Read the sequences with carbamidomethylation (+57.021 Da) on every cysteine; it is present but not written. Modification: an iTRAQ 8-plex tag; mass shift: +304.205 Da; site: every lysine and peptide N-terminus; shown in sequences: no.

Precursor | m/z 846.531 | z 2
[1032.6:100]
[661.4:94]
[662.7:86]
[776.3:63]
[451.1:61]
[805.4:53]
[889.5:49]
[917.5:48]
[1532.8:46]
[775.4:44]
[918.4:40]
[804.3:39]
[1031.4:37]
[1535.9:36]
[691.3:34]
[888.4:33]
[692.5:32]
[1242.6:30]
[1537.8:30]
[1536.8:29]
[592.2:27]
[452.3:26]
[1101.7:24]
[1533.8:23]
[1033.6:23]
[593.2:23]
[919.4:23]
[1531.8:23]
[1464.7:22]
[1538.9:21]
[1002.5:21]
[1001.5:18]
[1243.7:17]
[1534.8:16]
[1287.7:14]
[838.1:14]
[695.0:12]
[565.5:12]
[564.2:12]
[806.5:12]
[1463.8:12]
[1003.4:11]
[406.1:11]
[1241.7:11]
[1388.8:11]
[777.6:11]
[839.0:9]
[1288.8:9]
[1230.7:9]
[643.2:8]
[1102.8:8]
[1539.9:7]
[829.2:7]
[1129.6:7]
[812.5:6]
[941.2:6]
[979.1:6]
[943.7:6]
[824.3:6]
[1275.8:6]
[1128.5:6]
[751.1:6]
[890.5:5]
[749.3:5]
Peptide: TGEVIINPLK
Probability correct: 99%
Protein match: Valine--tRNA ligase, mitochondrial (VAS1, P07806); Location: 60-69
Interpreted peaks:
m/z 661.4: y3
m/z 451.1: y1
m/z 917.5: b6
m/z 775.4: y4
m/z 804.3: b5
m/z 1031.4: b7
m/z 691.3: b4
m/z 888.4: y5
m/z 592.2: b3
m/z 1001.5: y6
m/z 564.2: a3 or y2
m/z 406.1: b1
m/z 1241.7: b9
m/z 1128.5: b8

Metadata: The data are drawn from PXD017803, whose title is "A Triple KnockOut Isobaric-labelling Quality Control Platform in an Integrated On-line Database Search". Organism(s): Saccharomyces cerevisiae. The proteins had been digested by trypsin. Fragmentation mode: CID. MS2 resolution: low (0.5 m/z tolerance).